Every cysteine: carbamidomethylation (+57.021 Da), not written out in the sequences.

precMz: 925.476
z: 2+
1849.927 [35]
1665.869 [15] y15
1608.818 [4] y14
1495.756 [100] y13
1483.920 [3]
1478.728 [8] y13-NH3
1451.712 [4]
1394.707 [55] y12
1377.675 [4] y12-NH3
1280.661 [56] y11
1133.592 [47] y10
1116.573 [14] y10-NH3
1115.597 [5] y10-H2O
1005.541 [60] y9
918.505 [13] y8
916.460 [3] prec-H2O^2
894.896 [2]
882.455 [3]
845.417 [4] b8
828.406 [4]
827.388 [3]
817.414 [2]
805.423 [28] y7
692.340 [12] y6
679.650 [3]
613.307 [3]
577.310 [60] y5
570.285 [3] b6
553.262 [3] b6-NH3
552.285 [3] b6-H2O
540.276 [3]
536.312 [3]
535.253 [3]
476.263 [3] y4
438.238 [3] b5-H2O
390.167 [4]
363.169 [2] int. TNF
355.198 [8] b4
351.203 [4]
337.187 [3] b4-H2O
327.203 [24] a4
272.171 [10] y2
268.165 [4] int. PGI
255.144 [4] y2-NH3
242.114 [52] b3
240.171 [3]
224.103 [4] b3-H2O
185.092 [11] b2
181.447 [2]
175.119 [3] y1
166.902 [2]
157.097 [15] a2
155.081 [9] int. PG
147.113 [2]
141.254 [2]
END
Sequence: SPGITNFQSILDTGFPR [99%]
Elemental formula: C83H128N22O26 | Monoisotopic mass: 1848.9370 Da | Intensity explained: 88% | Backbone bonds with an ion: 14 of 16 | Precursor neutral mass: 1848.937 Da | Stretches of unproven order: S1-P2, G14-F15

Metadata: Organisms in this study: Spodoptera frugiperda and Trichoplusia ni. The sample: strain: High Five; material: cells; extract: tryptic peptides, high pH reversed-phase prefractionated; method: MaxQuant Andromeda peak list, HCD FTMS. Cleavage enzyme: trypsin. Where isotope peaks gave a fragment's charge, it was converted to its singly charged m/z.